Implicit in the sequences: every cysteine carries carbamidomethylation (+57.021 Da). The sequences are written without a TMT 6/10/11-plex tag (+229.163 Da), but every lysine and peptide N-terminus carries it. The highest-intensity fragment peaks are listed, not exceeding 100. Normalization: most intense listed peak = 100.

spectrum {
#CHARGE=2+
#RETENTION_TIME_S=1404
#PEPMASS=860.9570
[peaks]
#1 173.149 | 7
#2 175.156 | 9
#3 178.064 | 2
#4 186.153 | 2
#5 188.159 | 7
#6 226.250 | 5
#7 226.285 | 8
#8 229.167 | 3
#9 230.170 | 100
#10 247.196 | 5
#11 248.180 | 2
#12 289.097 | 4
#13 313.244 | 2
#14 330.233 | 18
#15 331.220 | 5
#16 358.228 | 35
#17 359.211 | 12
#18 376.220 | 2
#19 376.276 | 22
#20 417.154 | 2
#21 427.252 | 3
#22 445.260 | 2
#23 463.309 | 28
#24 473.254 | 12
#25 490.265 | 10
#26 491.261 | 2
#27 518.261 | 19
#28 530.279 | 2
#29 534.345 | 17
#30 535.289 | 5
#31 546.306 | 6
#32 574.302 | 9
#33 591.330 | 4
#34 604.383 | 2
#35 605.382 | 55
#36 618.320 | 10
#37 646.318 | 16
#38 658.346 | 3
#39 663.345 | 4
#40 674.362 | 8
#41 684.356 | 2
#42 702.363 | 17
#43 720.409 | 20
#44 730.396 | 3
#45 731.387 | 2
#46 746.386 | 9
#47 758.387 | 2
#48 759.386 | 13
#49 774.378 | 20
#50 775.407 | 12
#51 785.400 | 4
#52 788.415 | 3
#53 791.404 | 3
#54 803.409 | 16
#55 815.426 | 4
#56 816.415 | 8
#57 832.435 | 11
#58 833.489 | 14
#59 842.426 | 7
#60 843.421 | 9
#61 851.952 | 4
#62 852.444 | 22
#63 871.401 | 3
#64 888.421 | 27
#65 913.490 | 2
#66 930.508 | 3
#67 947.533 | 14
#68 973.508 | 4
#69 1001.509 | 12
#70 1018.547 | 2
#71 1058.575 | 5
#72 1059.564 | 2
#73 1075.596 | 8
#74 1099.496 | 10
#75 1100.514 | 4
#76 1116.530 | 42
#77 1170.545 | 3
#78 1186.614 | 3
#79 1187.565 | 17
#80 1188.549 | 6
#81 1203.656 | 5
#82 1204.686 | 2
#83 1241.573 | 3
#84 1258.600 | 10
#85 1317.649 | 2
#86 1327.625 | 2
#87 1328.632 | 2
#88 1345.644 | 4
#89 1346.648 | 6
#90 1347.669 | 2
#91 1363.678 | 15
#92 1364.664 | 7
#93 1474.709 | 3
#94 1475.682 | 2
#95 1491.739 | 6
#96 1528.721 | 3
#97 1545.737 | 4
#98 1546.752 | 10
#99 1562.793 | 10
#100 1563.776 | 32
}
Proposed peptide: QCQQNLDAASK, high
Monoisotopic mass: 1719.8980 Da; Cleavages seen: 10 of 10; Measured neutral mass: 1719.899 Da
Labelled peaks: 376.276 [y1], 463.309 [y2], 534.345 [y3], 605.382 [y4], 720.409 [y5], 833.489 [y6], 947.533 [y7], 1075.596 [y8], 1203.656 [y9], 1363.678 [y10], 358.228 [b1], 518.261 [b2], 646.318 [b3], 774.378 [b4], 888.421 [b5], 1001.509 [b6], 1116.530 [b7], 1187.565 [b8], 1258.600 [b9], 1345.644 [b10], 930.508 [y7-17], 1058.575 [y8-17], 1346.648 [y10-17], 871.401 [b5-17], 1099.496 [b7-17], 1170.545 [b8-17], 1241.573 [b9-17], 1327.625 [b10-18], 330.233 [a1], 490.265 [a2], 618.320 [a3], 746.386 [a4], 973.508 [a6], 1317.649 [a10], 851.952 [precursor-18^2], 852.444 [precursor-17^2], 289.097 [int. CQ], 417.154 [int. CQQ], 230.170 [intact tag], 1328.632 [b10-18 13C]

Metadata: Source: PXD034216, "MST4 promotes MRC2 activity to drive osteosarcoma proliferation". Source species: Homo sapiens. Recorded for this sample: strain: SaOS-2; material: osteosarcoma cells; tmt mix: MST4 overexpression and empty vector control, three replicates each. Cleavage enzyme: trypsin. Note that the data were acquired on Orbitrap Fusion with HCD fragmentation.